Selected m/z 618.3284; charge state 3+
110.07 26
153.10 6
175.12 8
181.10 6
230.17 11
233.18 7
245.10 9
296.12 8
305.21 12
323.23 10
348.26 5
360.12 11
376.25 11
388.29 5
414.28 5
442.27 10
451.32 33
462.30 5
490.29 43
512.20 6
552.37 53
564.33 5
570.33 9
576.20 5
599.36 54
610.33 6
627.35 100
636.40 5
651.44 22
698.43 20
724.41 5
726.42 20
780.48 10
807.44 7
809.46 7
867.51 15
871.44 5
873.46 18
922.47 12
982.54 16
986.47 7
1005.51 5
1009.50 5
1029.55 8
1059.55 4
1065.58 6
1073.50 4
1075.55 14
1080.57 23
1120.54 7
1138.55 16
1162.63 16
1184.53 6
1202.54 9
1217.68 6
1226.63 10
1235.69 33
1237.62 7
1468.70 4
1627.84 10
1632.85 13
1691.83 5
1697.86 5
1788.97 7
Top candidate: [+304.2071]-ANHPM[+15.9949]DSEVTK[+304.2071] (prob. 99%)
Elemental formula: C66[13C]14H131N17[15N]4O26S
Share of listed intensity explained: 64%
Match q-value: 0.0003
From protein: AP-2 complex subunit alpha (LOC103060788, A0A9F2W790)
Taxon: Python bivittatus
Precursor neutral mass: 1851.963 Da
Order not fixed by the main ion series: none
Fragment ions:
110.07 26 imm H
153.10 6 unknown
175.12 8 unknown
181.10 6 unknown
230.17 11 unknown
233.18 7 unknown
245.10 9 internal-PM[+15.9949]
296.12 8 unknown
305.21 12 tag ion
323.23 10 unknown
348.26 5 a1
360.12 11 internal-PM[+15.9949]D
376.25 11 b1
388.29 5 unknown
414.28 5 unknown
442.27 10 unknown
451.32 33 y1
462.30 5 a2
490.29 43 b2
512.20 6 unknown
552.37 53 y2
564.33 5 unknown
570.33 9 unknown
576.20 5 internal-PM[+15.9949]DSE
599.36 54 a3
610.33 6 b3-NH3
627.35 100 b3
636.40 5 unknown
651.44 22 y3
698.43 20 unknown
724.41 5 b4
726.42 20 unknown
780.48 10 y4
807.44 7 b5-CH4SO
809.46 7 unknown
867.51 15 y5
871.44 5 b5
873.46 18 unknown
922.47 12 b6-CH4SO
982.54 16 y6
986.47 7 b6
1005.51 5 unknown
1009.50 5 b7-CH4SO
1029.55 8 unknown
1059.55 4 unknown
1065.58 6 y7-CH4SO
1073.50 4 b7
1075.55 14 unknown
1080.57 23 unknown
1120.54 7 unknown
1138.55 16 b8-CH4SO
1162.63 16 y8-CH4SO
1184.53 6 b8-H2O
1202.54 9 b8
1217.68 6 unknown
1226.63 10 y8
1235.69 33 unknown
1237.62 7 b9-CH4SO
1468.70 4 unknown
1627.84 10 unknown
1632.85 13 unknown
1691.83 5 unknown
1697.86 5 unknown
1788.97 7 unknown

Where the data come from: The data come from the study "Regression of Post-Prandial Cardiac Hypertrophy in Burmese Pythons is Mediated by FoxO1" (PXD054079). Sample species: Python bivittatus. The peptides result from digestion with trypsin. Instrument used: Q Exactive HF-X. Multiply charged fragments may be listed at their singly charged m/z, since the data were charge-deconvoluted.